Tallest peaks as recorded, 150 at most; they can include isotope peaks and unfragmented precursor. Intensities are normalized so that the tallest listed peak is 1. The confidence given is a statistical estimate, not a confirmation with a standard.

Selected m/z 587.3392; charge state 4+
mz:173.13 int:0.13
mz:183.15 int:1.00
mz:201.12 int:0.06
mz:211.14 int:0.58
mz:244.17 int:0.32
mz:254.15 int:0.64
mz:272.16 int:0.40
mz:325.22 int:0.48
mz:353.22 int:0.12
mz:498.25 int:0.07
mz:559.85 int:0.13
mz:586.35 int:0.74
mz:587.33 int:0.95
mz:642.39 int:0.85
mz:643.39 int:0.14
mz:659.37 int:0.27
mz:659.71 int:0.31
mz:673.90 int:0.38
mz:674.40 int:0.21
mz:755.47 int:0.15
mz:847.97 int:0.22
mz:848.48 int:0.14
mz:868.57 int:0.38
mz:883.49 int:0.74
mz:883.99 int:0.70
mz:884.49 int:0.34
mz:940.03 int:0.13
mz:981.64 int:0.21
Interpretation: LGTVPLASFNPMHLLLPLREK, 99%
PTMs: none; Precursor mass error: -0.7 ppm; Explained intensity: 88%; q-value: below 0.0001; Protein match: Transcriptional regulator, LysR family (PP_4601, Q88E66); Location: 95-115; Species: Pseudomonas putida; Precursor neutral mass: 2345.328 Da
Marked peaks:
642.39 → y5
755.47 → y6 +L
868.57 → y7 +L
981.64 → y8 +L
559.85 → y9²⁺ +H
673.90 → y11²⁺ +PM
847.97 → y14²⁺ +SFN
883.49 → y15²⁺ +A
940.03 → y16²⁺ +L
659.37 → y17³⁺ +P
272.16 → b3 +LGT
254.15 → b3-H2O
353.22 → b4-H2O
244.17 → a3
587.33 → parent⁴⁺
173.13 → TV-CO internal
183.15 → PL-CO internal
201.12 → TV internal
211.14 → PL internal
643.39 → y5 iso1
659.71 → y17³⁺ iso1
674.40 → y11²⁺ iso1
848.48 → y14²⁺ iso1
883.99 → y15²⁺ iso1
884.49 → y15²⁺ iso2

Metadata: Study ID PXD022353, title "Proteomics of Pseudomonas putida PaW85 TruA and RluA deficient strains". Sample source (organism): Pseudomonas putida KT2440. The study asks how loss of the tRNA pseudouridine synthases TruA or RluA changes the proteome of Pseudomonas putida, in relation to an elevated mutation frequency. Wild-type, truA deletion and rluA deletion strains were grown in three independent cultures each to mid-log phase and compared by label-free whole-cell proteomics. Experimental condition: strain: PaW85 (KT2440 isogenic); material: whole cells; genotype: rluA deletion; medium: M9 glucose + casamino acids; time: mid-log phase. Proteolysis: trypsin. Which instrument? LTQ Orbitrap XL.